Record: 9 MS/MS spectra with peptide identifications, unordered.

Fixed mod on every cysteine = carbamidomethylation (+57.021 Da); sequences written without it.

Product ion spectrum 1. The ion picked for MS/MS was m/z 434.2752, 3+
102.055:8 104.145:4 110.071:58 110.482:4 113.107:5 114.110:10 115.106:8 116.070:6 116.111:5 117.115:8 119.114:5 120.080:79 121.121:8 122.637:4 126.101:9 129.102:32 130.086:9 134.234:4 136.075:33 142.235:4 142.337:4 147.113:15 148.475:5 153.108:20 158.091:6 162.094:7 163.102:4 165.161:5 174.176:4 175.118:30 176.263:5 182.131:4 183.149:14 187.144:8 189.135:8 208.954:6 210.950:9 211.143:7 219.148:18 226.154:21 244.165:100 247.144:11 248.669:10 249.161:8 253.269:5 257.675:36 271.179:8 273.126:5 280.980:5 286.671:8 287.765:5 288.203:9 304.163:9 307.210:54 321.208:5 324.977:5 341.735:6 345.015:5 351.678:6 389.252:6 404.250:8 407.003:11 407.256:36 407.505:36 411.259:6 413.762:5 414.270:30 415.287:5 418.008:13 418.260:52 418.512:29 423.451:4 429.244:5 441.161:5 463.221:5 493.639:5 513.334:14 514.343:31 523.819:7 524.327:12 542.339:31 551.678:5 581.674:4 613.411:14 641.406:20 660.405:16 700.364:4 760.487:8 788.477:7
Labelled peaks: 120.080 immonium F; 129.102 y1-H2O; 130.086 y1-NH3; 147.113 y1; 163.102 b3-NH3++; 226.154 y2-H2O; 244.165 y2; 304.163 FVG internal; 321.208 b6++; 414.270 y4; 513.334 y5; 514.343 a5; 524.327 b5-H2O; 542.339 b5; 613.411 a6; 641.406 b6; 660.405 y6; 788.477 b7
Peptide: KRGTVVFVGLPK (confidence 0.99)

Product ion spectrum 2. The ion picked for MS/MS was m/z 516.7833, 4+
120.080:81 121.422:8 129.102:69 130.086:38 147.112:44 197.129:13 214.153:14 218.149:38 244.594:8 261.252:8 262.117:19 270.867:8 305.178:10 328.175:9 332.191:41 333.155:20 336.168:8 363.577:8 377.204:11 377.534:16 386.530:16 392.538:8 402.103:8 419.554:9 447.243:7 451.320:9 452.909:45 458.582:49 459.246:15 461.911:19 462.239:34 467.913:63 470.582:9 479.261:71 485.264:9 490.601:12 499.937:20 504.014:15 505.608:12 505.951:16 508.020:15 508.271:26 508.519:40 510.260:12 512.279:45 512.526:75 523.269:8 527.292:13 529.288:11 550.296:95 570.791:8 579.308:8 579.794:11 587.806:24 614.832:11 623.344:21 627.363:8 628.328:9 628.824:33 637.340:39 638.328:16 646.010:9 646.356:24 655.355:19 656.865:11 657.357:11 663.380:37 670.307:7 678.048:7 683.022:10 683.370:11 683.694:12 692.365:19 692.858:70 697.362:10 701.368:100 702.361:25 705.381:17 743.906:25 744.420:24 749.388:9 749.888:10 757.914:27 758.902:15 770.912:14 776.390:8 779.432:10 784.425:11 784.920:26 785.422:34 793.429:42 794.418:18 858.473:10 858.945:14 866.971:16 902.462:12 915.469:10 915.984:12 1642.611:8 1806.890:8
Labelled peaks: 120.080 immonium F; 129.102 y1-H2O; 130.086 y1-NH3; 147.112 y1; 214.153 a2; 218.149 y2; 262.117 FN internal; 328.175 b5++; 332.191 y3; 333.155 AFN internal; 467.913 b11+++; 479.261 y4; 505.608 b12+++; 510.260 b4-NH3; 512.279 precursor-H2O++++; 512.526 precursor-NH3++++; 527.292 b4; 529.288 b13+++; 550.296 y5; 587.806 b9++; 628.328 b10-H2O++; 628.824 b10-NH3++; 637.340 b10++; 638.328 b5-NH3; 646.356 y6-NH3; 655.355 b5; 663.380 y6; 692.365 b11-H2O++; 692.858 b11-NH3++; 701.368 b11++; 705.381 y12++; 757.914 b12++; 784.425 b13-H2O++; 784.920 b13-NH3++; 785.422 b13-NH3++ iso1; 793.429 b13++; 866.971 b14++; 915.469 b15-NH3++
Peptide: QLREQPHREVQLAFNAK (confidence 0.99)

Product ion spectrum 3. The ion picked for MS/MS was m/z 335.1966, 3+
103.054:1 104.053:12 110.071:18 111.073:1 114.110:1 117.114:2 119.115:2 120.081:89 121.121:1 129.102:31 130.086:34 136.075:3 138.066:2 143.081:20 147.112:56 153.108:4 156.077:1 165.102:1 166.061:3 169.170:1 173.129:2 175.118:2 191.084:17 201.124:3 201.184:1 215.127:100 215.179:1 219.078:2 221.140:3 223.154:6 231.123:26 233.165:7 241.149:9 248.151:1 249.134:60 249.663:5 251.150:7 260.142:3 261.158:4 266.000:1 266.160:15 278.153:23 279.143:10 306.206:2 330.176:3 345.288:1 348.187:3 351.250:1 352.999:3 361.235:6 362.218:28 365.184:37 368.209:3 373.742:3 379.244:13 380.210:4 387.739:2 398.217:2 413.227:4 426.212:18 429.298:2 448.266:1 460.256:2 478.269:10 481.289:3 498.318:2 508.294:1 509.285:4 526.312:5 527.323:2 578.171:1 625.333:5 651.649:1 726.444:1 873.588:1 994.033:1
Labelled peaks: 104.053 immonium M; 110.071 immonium H; 111.073 immonium H iso1; 120.081 immonium F; 129.102 y1-H2O; 130.086 y1-NH3; 147.112 y1; 173.129 LS-CO internal; 191.084 SM-CO internal; 201.124 LS internal; 219.078 SM internal; 223.154 HI-CO internal; 231.123 y4-NH3++; 233.165 IF-CO internal; 248.151 b2-H2O; 249.134 b2-NH3; 251.150 HI internal; 260.142 y2-H2O; 261.158 IF internal; 266.160 b2; 278.153 y2; 351.250 a3; 361.235 b3-H2O; 362.218 b3-NH3; 365.184 y3; 379.244 b3; 398.217 HIF internal; 460.256 y4-H2O; 478.269 y4; 498.318 a4; 508.294 b4-H2O; 509.285 b4-NH3; 526.312 b4; 625.333 y5
Peptide: KHIFLSMK (confidence 0.99)

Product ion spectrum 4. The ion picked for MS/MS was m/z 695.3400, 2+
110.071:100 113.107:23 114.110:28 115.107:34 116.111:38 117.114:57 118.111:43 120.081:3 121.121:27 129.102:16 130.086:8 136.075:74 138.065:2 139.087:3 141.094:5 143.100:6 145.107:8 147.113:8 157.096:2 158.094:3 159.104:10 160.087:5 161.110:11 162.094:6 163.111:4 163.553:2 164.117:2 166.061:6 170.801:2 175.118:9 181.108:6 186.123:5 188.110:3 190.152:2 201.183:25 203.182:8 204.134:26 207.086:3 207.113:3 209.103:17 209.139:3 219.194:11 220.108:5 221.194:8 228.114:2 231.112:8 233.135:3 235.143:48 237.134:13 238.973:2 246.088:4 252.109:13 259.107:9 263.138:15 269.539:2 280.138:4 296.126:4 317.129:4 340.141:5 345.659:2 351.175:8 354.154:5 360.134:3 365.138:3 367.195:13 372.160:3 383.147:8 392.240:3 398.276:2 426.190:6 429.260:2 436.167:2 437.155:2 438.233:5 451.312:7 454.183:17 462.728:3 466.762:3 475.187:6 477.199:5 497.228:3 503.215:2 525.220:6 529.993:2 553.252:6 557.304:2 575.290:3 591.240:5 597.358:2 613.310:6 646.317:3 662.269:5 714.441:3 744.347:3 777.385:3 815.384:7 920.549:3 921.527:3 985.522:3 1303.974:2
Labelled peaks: 110.071 immonium H; 129.102 y1-H2O; 130.086 y1-NH3; 136.075 immonium Y; 147.113 y1; 186.123 y2-H2O; 204.134 y2; 235.143 a2; 263.138 b2; 280.138 AHA internal; 317.129 NMA internal; 340.141 MAH internal; 351.175 VHN internal; 367.195 y3; 383.147 HNM internal; 438.233 y4; 454.183 HNMA internal; 575.290 y5; 613.310 b5; 744.347 b6; 815.384 b7
Peptide: YVVHNMAHAYGK (confidence 0.99)

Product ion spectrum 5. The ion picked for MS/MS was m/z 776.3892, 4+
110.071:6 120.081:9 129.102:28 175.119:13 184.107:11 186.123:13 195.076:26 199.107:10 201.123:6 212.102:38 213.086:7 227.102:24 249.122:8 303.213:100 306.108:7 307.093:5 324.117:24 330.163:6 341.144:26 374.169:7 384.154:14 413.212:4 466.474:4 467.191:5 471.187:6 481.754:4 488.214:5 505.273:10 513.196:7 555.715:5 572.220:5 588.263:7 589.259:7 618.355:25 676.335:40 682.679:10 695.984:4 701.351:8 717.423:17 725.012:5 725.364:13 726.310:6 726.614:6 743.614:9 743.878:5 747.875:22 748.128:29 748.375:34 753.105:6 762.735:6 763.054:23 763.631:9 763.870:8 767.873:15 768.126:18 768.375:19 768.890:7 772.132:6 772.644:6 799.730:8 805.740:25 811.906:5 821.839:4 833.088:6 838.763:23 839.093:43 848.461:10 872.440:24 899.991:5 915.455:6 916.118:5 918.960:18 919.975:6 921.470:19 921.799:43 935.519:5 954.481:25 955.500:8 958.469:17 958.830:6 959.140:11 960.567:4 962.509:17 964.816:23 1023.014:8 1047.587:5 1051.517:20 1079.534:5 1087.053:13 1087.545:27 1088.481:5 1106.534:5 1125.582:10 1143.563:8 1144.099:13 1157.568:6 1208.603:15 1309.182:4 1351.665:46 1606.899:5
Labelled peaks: 110.071 immonium H; 120.081 immonium F; 175.119 y1; 184.107 a2; 186.123 GK internal; 195.076 b2-NH3; 199.107 PE-CO internal; 201.123 TV internal; 212.102 b2; 227.102 PE internal; 249.122 FT internal; 303.213 y2; 324.117 b3-NH3; 330.163 TVE internal; 341.144 b3; 374.169 PEF internal; 471.187 b4-NH3; 481.754 y8++; 488.214 b4; 505.273 y4; 589.259 b5; 618.355 y5; 676.335 y11++; 701.351 y19+++; 717.423 y6; 747.875 y27++++; 748.128 y27++++ iso1; 748.375 y27++++ iso2; 762.735 y21+++; 768.890 y13++; 772.132 precursor-NH3++++; 805.740 y22+++; 838.763 y23+++; 839.093 y23+++ iso1; 848.461 y7; 872.440 y24+++; 918.960 y16++; 921.470 y25+++; 921.799 y25+++ iso1; 954.481 y17++; 962.509 y8; 1023.014 y18++; 1051.517 y19++; 1087.053 y20++; 1087.545 y20++ iso1; 1125.582 y9; 1351.665 y11
Peptide: NPEFTVEIAGHASNVGKPEYNMVLSDKR (confidence 0.99)

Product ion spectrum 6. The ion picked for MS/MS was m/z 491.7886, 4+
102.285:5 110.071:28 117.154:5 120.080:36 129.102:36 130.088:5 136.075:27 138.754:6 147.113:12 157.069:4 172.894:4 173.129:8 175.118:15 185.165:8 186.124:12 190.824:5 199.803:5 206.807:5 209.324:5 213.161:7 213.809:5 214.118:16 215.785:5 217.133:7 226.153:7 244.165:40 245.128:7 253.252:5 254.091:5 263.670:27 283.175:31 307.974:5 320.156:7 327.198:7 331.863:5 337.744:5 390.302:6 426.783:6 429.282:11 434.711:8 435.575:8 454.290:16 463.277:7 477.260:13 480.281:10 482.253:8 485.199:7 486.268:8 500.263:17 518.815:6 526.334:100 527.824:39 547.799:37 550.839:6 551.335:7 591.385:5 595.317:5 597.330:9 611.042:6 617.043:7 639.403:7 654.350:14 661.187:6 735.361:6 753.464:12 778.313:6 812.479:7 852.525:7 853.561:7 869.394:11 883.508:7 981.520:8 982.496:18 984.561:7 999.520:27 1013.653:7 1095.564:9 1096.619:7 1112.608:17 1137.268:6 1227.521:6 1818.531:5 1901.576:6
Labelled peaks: 129.102 y1-H2O; 130.088 y1-NH3; 147.113 y1; 213.809 y6+++; 226.153 y2-H2O; 244.165 y2; 263.670 y5++; 283.175 PGK internal; 429.282 y4; 434.711 b9-H2O++; 500.263 b10++; 526.334 y5; 547.799 b11-H2O++; 597.330 b12-H2O++; 654.350 b13-H2O++; 753.464 y7; 852.525 y8; 981.520 b10-H2O; 982.496 b10-NH3; 999.520 b10; 1095.564 b11-NH3; 1112.608 b11
Peptide: QTAGLRGDSLIVNLPGKPK (confidence 0.90)

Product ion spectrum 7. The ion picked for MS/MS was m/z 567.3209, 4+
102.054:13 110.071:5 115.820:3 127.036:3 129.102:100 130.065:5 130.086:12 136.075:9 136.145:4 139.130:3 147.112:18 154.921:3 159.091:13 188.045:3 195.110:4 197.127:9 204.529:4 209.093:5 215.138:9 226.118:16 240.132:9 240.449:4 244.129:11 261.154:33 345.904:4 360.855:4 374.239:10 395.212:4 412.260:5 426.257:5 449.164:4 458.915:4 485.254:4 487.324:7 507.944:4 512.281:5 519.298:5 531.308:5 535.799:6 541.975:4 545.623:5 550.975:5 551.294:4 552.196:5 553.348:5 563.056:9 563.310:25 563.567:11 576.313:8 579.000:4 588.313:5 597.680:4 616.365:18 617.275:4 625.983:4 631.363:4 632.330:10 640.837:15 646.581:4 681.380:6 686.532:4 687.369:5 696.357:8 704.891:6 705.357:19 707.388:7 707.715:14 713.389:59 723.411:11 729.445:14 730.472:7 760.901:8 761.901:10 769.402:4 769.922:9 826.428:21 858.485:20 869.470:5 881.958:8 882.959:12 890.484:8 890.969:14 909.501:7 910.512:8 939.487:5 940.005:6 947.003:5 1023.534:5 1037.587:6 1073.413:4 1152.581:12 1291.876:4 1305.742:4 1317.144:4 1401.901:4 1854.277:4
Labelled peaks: 102.054 immonium E; 129.102 y1-H2O; 130.086 y1-NH3; 147.112 y1; 159.091 immonium W; 244.129 y2-NH3; 261.154 y2; 374.239 y3; 426.257 b7++; 487.324 y4; 519.298 b8++; 550.975 b13+++; 563.056 precursor-NH3++++; 576.313 b9++; 616.365 y5; 632.330 b10-NH3++; 640.837 b10++; 704.891 b11++; 707.388 b17+++; 713.389 y17+++; 723.411 PVRQEL internal; 729.445 y6; 760.901 b12-NH3++; 769.402 b12++; 858.485 y7; 881.958 b14-NH3++; 890.484 b14++; 947.003 b15++; 1037.587 b8
Peptide: KPVRQELWNEKEIEILNK (confidence 0.99)

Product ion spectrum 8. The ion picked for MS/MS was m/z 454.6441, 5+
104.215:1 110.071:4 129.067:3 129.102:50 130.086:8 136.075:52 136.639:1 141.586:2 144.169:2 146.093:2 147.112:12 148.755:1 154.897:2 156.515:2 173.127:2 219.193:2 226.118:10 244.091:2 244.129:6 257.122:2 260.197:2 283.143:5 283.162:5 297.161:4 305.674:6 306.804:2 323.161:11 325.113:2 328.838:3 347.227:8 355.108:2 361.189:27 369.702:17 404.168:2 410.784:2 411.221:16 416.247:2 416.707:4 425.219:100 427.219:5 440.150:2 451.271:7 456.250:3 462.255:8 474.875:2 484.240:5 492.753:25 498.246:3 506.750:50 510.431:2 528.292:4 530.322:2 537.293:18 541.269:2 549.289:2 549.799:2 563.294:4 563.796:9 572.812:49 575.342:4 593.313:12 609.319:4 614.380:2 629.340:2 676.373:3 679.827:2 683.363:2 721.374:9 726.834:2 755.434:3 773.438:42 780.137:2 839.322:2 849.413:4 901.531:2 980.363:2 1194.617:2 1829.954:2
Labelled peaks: 110.071 immonium H; 129.067 AG internal; 129.102 y1-H2O; 130.086 y1-NH3; 136.075 immonium Y; 147.112 y1; 244.091 AGD internal; 244.129 DK internal; 257.122 QQ internal; 260.197 y2; 297.161 b5++; 347.227 y3; 361.189 b6++; 416.707 b7-NH3++; 425.219 b7++; 427.219 PTLD internal; 451.271 y8++; 456.250 b4; 462.255 y4; 506.750 b8++; 528.292 y10-H2O++; 537.293 y10++; 563.294 b9++; 572.812 y11++; 575.342 y5; 593.313 b5; 721.374 b6; 755.434 y7-H2O; 773.438 y7; 901.531 y8
Peptide: GRELHQQYLAGDKPTLDSLK (confidence 0.99)

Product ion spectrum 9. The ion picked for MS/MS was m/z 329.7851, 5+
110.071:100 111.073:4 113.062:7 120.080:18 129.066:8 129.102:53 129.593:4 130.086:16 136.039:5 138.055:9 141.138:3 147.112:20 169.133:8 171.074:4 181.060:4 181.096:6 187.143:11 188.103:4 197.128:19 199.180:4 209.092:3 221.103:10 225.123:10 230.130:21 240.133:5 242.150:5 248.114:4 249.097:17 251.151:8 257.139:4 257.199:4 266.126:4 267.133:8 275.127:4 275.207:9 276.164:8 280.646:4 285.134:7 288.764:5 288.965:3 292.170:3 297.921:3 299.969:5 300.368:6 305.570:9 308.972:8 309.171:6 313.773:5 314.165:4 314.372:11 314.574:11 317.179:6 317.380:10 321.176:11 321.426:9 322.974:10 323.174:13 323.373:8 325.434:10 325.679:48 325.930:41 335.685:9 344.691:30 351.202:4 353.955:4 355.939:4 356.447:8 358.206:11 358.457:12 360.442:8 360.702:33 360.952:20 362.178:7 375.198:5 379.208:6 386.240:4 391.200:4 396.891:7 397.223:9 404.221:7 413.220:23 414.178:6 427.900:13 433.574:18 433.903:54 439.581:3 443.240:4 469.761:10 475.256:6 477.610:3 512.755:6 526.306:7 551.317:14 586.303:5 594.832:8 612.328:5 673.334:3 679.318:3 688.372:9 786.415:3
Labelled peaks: 110.071 immonium H; 111.073 immonium H iso1; 120.080 immonium F; 129.102 y1-H2O; 129.593 y2-NH3++; 130.086 y1-NH3; 147.112 y1; 188.103 a2; 230.130 y5+++; 275.207 y2; 276.164 y4++; 335.685 y5-H2O++; 344.691 y5++; 351.202 y8+++; 379.208 IQH internal; 386.240 y3-H2O; 396.891 y9+++; 397.223 y9+++ iso1; 413.220 y6++; 414.178 HFE internal; 439.581 y10+++; 469.761 y7++; 526.306 y8++; 551.317 y4; 594.832 y9++; 612.328 b10-H2O++; 688.372 y5
Peptide: NTIQHLIHHFEKK (confidence 0.99)

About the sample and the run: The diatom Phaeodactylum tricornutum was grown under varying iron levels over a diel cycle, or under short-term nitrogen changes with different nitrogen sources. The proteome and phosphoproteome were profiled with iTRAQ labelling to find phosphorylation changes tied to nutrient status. Conditions of this sample: organism: Phaeodactylum tricornutum; material: cells. Digestion of the proteins employed trypsin. Note that the instrument was LTQ Orbitrap Velos.